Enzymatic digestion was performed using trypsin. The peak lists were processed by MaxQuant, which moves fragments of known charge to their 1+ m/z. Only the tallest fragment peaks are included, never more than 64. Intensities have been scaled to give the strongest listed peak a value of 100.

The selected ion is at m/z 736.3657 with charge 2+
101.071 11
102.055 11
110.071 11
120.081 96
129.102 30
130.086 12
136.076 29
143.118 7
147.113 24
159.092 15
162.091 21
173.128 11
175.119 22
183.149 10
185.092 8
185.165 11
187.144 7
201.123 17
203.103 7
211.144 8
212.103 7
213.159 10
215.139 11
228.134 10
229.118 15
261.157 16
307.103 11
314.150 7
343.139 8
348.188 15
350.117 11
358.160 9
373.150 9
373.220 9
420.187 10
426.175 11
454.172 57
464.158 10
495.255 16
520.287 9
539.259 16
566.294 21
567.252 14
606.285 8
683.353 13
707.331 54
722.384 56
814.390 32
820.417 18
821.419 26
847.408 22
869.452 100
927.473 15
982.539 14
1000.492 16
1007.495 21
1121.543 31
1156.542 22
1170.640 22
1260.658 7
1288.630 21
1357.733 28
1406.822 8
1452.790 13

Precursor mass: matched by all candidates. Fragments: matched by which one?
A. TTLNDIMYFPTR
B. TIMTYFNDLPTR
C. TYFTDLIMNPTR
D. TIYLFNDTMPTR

Which one? A, TTLNDIMYFPTR. Totals of matched b and y ions: 8 for A, 3 for B, 2 for C and 3 for D.

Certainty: 0.99
Peak assignments: 120.081 imm. F | 136.076 imm. Y | 175.119 y1 | 185.092 b2-H2O | 203.103 b2 | 373.220 y3 | 520.287 y4 | 683.353 y5 | 814.390 y6 | 927.473 y7 | 1156.542 y9